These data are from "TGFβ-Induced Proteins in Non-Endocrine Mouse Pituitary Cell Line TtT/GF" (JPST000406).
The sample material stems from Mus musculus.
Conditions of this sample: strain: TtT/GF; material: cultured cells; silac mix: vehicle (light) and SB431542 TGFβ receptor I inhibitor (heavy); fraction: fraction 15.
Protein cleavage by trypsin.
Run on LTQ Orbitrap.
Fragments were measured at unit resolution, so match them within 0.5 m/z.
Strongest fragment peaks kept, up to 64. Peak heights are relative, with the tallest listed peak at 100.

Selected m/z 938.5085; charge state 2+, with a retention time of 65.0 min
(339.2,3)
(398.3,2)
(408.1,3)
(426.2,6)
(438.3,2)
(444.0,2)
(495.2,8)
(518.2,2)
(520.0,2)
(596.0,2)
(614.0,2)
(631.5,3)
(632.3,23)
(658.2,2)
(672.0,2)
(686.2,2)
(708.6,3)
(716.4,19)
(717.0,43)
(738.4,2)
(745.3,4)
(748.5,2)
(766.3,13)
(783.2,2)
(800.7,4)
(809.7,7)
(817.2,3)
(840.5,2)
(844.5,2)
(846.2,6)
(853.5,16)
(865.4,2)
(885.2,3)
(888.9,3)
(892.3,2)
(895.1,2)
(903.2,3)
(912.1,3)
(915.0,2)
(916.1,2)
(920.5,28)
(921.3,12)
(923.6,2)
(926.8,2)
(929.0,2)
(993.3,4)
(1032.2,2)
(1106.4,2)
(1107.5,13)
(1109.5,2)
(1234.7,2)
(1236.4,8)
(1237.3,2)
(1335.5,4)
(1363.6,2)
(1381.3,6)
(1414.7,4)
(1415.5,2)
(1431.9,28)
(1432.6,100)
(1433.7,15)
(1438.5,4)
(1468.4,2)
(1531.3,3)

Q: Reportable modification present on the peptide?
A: Yes, it carries a heavy SILAC label on R18.

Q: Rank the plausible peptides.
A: VASSVPVENFTIHGGLSR(+6.02) [secure]

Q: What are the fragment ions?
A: 426.2 (b5-H2O), 444.0 (b5), 495.2 (y5), 632.3 (y6), 717.0 (y13++), 745.3 (y7), 766.3 (y14++), 809.7 (y15++), 846.2 (y8), 853.5 (y16++), 865.4 (b9-H2O), 888.9 (y17++), 993.3 (y9), 1107.5 (y10), 1236.4 (y11), 1237.3 (y11 isotope), 1335.5 (y12), 1363.6 (b13-H2O), 1414.7 (y13-H2O), 1432.6 (y13), 1433.7 (y13 isotope), 1438.5 (b14)

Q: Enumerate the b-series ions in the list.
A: b5 and b14.

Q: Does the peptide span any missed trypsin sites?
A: Zero missed sites.

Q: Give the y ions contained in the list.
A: y5, y6, y7, y8, y9, y10, y11, y12, y13, y14, y15, y16 and y17.

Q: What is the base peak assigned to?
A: The identity of the m/z 1432.6 peak is y13: the last 13 residues (PVENFTIHGGLSR), charge 1+.